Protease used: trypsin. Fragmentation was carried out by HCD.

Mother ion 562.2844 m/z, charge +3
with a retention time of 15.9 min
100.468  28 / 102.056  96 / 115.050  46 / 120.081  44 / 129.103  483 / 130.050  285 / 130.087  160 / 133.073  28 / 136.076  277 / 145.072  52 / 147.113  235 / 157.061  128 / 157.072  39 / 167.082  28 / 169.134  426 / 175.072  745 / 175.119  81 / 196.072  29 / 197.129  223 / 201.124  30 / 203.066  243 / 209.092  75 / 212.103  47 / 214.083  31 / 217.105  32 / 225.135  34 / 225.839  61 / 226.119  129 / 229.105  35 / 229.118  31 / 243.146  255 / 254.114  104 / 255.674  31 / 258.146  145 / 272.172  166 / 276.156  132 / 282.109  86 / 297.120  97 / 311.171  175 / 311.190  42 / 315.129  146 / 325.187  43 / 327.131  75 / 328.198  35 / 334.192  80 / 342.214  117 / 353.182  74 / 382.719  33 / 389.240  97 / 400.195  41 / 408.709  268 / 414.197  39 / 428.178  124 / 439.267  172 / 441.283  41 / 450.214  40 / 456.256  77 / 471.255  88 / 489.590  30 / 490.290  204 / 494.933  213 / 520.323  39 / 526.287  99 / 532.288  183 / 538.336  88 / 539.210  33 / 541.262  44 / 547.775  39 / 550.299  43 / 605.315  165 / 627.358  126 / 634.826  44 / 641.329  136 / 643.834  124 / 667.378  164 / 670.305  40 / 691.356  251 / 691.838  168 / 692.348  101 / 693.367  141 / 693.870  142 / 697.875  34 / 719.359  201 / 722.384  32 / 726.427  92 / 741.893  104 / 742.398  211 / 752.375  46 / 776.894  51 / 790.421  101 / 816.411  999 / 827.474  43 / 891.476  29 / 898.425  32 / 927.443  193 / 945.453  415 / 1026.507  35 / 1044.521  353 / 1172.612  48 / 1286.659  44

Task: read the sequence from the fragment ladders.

In neutral form, the 3+ precursor at m/z 562.2844 has a mass of 1683.831 Da.

y ions in order from the C-terminus, measured from water plus a proton (19.018):
y1 147.113: +128.095 = K
y2 276.156: +129.043 = E
y3 389.240: +113.084 = L/I
y4 490.290: +101.050 = T
y5 605.315: +115.025 = D
y6 719.359: +114.044 = N
y7 816.411: +97.052 = P
y8 945.453: +129.042 = E
y9 1044.521: +99.068 = V
y10 1172.612: +128.091 = K
y11 1286.659: +114.047 = N
End of the y ladder to MH+: 398.18 = a gap of unknown composition

b ladder as read from the N-terminus, with a proton (1.007) as the base:
b2 203.066: +202.059 = perhaps A + M, or D + S (order unknown)
b? 641.329: +438.263 = a gap of unknown composition

Joining the ladders at b 203.066 and y 1286.659: 196.12 = perhaps P + V (order unknown)

That gives {202.059}{196.12}NKVEPNDTLEK; these steps do not settle the rest. Mass does not tell L from I, so L stands for either.

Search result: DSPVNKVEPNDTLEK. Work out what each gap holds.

The gap of 202.059 is DS, calculated 202.059.
The gap of 196.12 is PV, calculated 196.121.
Peptide mass: 1683.832 Da (calculated).

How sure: firm, 99%
Annotated peaks:
816.41	y7
175.07	a2
129.10	y1-H2O
169.13	internal PV-CO
945.45	y8
1044.52	y9
408.71	y7 2+
243.15	internal NK
203.07	b2
147.11	y1
197.13	internal PV
494.93	y13 3+
490.29	y4
719.36	y6
927.44	y8-H2O
311.17	internal PVN
439.27	internal PVNK
605.32	y5
667.38	internal PVNKVE
130.09	y1-NH3
258.15	y2-H2O
693.87	y12 2+ isotope
693.37	y12 2+
641.33	b6
276.16	y2
643.83	y11 2+
428.18	internal PNDT
342.21	internal VNK
741.89	y13 2+
389.24	y3
102.06	immonium E
471.26	internal NKVE
538.34	internal PVNKV
282.11	b3-H2O
327.13	internal PND
776.89	y14-NH3 2+
1172.61	y10
212.10	internal PN
1286.66	y11
634.83	y11-H2O 2+
541.26	internal PNDTL
441.28	internal VNKV
400.20	y7-NH3 2+
670.31	internal PNDTLE
1026.51	y9-H2O
722.38	b7-H2O
229.12	internal VE
201.12	internal VE-CO